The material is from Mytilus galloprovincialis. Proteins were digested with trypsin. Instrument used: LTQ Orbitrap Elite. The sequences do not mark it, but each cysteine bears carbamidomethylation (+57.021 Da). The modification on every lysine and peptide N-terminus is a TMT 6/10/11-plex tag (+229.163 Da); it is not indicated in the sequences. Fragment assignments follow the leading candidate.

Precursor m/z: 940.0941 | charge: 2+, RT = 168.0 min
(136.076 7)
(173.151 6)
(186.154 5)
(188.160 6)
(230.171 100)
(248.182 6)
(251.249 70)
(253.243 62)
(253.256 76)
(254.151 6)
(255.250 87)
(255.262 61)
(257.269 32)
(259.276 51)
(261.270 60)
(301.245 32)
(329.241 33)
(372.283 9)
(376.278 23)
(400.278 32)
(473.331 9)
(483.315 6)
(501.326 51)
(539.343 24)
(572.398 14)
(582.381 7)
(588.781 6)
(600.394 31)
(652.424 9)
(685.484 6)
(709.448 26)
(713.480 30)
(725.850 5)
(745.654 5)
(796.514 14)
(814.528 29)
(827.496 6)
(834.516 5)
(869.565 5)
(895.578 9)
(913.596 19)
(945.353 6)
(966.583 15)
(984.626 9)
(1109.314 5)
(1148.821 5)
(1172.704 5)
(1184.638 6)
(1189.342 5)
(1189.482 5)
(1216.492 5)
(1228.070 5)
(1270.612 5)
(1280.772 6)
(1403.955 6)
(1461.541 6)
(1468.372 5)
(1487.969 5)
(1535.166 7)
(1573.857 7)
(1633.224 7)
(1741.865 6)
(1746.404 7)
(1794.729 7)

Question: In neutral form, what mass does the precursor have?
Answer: 1878.174 Da; that is (m/z − 1.00728) times 2.

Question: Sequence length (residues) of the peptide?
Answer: The peptide is 14 residues long.

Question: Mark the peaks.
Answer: 376.278 = y1 +K, 539.343 = y2 +Y, 652.424 = y3 +L, 709.448 = y4 +G, 966.583 = y7 +ASV, 329.241 = b1 +V, 400.278 = b2 +A, 501.326 = b3 +T, 600.394 = b4 +V, 713.480 = b5 +L, 814.528 = b6 +T, 913.596 = b7 +V, 984.626 = b8 +A, 483.315 = b3-H2O, 582.381 = b4-H2O, 796.514 = b6-H2O, 895.578 = b7-H2O, 301.245 = a1, 372.283 = a2, 473.331 = a3, 572.398 = a4, 685.484 = a5, 136.076 = Imm-Y, 230.171 = tag ion

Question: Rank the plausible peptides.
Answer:
- VATVLTVASVGLYK (confidence 0.99)

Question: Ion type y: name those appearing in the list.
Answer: y1, y2, y3, y4 and y7.

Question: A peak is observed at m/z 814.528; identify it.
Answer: The ion b6 gives the peak at m/z 814.528; it corresponds to the first 6 residues (VATVLT), charge 1+.

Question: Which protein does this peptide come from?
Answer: Mitochondrial cytochrome c oxidase subunit VIc/VIIs domain-containing protein (MGAL_10B042912, A0A8B6G918), residues 24 to 37.

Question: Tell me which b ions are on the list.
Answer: b1, b2, b3, b4, b5, b6, b7 and b8.